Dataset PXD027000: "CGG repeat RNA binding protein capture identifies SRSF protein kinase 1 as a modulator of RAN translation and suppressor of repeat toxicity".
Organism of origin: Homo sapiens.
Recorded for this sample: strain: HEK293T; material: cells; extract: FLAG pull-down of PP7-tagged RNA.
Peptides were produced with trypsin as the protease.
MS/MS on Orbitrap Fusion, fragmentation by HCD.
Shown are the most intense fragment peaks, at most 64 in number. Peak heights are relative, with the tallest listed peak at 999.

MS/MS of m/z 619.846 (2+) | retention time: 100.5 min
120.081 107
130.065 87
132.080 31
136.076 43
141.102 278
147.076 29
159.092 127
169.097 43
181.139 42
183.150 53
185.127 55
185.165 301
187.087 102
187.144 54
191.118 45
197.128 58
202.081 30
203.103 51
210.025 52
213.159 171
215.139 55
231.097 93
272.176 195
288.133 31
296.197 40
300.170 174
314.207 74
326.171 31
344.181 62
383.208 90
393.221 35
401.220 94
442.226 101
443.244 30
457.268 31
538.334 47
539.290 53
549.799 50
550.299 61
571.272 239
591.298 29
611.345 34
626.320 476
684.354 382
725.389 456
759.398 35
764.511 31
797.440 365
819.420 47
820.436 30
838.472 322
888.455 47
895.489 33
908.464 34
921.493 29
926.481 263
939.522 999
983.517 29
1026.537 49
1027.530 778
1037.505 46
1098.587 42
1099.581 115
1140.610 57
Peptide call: LWTLVSEQTR[Label:13C(6)] (99%)
PTMs: a heavy SILAC label on R10 | Formula: C49[13C]6H89N15O17 | Theoretical neutral mass: 1237.6762 Da | Explained intensity: 39% | Bonds covered: 6 of 9 | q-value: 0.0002 | Protein: Large ribosomal subunit protein uL15 (RPL27A, P46776) | Order taken from the database: L1-W2, E7-T9
Labelled peaks:
* 181.139 = y1 +R[Label:13C(6)]
* 539.290 = y4 +EQT
* 626.320 = y5 +S
* 725.389 = y6 +V
* 838.472 = y7 +L
* 939.522 = y8 +T
* 300.170 = b2 +LW
* 401.220 = b3 +T
* 393.221 = y3-NH3
* 383.208 = b3-H2O
* 272.176 = a2
* 296.197 = int(TLV-H2O)
* 314.207 = int(TLV)
* 159.092 = Imm-W